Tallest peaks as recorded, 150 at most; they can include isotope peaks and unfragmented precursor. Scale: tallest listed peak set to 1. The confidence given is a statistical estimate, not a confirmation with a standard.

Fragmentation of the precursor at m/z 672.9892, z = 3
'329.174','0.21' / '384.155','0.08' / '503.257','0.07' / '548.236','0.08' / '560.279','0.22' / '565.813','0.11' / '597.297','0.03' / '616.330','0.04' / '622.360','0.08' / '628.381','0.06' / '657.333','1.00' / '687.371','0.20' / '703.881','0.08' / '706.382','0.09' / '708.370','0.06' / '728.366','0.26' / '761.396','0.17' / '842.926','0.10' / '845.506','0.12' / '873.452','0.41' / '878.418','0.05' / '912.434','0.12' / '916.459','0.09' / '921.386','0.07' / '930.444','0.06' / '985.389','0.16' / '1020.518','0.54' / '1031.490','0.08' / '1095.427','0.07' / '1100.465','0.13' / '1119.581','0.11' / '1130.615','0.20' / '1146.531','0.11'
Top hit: ALYFGGVYDTW[+15.9949]APGGGDVR
Est. probability: 40%
Neutral mass: 2015.946 Da
Labelled peaks:
503.257	y5+
560.279	y6+
657.333	y7+
329.174	y7++
728.366	y8+
930.444	y9+
1031.490	y10+
1146.531	y11+
708.370	b7+
912.434	y9-H2O+

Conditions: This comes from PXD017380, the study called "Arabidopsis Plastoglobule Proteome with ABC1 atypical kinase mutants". Biological source: Arabidopsis thaliana. Digestion was done with trypsin. Mass spectrometer: Q Exactive.